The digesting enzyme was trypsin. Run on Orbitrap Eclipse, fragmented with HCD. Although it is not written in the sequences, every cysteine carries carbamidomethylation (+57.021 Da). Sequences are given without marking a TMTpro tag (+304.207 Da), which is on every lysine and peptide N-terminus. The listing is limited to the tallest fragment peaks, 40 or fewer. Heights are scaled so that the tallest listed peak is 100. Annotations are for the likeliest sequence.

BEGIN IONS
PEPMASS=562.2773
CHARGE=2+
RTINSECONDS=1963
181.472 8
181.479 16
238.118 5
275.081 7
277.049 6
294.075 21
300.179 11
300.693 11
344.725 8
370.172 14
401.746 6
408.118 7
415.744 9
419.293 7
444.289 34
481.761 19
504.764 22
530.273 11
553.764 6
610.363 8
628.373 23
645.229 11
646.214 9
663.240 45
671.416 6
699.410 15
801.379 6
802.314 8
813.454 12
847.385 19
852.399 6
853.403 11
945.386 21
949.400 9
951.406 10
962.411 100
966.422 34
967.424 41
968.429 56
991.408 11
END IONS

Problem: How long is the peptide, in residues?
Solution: Peptide length = 7 residues.

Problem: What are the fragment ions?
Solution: 294.08 y2; 408.12 y3; 663.24 y6; 415.74 b5^2; 645.23 y6-H2O; 646.21 y6-NH3; 628.37 b3-NH3; 699.41 b4-NH3; 813.45 b5-NH3; 553.76 p-NH3^2; 370.17 int(PSAN)

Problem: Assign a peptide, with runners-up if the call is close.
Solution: RPSANCD
Estimated confidence: probable, 95%

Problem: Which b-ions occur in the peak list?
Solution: b5.